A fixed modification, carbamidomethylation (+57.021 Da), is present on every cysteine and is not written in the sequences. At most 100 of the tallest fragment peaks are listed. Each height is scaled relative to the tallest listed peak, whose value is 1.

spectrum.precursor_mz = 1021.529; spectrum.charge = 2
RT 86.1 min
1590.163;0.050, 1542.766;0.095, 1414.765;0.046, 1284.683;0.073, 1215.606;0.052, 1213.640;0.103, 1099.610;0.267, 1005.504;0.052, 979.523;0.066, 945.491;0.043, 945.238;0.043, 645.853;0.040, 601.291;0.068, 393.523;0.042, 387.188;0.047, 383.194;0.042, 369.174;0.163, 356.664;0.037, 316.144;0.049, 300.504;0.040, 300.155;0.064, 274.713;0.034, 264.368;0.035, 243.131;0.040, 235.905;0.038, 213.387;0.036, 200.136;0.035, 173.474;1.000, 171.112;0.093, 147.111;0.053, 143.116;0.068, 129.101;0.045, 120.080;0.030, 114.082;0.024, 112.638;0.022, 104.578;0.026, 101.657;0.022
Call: AVESIEEANPGLQMLDVVK, 0.90
Modified residues: none | Elemental formula: C88H148N22O31S | Monoisotopic mass: 2041.0402 Da | Intensity explained: 35% | Protein match: N-acetylmuramoyl-L-alanine amidase (H4Q32_009704, A0ABQ8MSZ5) | Measured neutral mass: 2041.043 Da
Annotated peaks: y1-H2O+ at 129.101, a2+ at 143.116, y1+ at 147.111, b2+ at 171.112, b3+ at 300.155, b4-H2O+ at 369.174, b4+ at 387.188, y10+ at 1099.610, y11+ at 1213.640, y12+ at 1284.683, y14+ at 1542.766

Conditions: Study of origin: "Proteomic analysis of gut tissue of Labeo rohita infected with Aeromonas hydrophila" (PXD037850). The biological material was derived from Labeo rohita. Sample details: material: intestine tissue; treatment: vehicle (PBS injection); time: 48 hours post infection. Enzyme used for proteolysis: trypsin. Acquisition details: instrument Orbitrap Fusion, fragmentation HCD.